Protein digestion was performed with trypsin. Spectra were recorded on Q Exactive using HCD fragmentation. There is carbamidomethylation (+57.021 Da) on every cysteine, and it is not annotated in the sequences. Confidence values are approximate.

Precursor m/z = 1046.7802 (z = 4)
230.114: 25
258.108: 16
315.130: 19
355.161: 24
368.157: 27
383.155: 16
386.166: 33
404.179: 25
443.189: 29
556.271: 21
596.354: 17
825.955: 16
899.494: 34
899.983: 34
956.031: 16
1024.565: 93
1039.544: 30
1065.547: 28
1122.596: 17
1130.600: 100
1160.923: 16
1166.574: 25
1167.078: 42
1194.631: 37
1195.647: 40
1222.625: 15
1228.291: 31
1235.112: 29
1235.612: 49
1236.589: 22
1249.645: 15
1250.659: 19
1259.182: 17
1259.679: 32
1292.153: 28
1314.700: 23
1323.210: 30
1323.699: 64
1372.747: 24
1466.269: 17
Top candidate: SSTGAVTTSNYANWVQEKPDHLFTGLIGGTNNRAPGVPAR (0.90)
Calculated mass: 4183.0835 Da
Precursor mass error: +2.0 ppm
Explained intensity: 49%
Bonds covered: 11 of 39
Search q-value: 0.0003
Residues whose order the peaks leave open: S1-A5, V6-W14, P19-D20, T24-A34, P35-R40
Peak annotations: 230.114: internal-TGA, 258.108: b3-H2O, 315.130: b4-H2O, 386.166: b5-H2O, 404.179: b5, 596.354: y6, 825.955: y17++, 899.494: y18++, 956.031: y19++, 1024.565: y20++, 1130.600: y22++, 1194.631: y23++, 1249.645: y13-NH3, 1250.659: y24-NH3++, 1259.182: y24++, 1259.679: y24++ 13C, 1314.700: y25-NH3++, 1323.210: y25++, 1372.747: y26++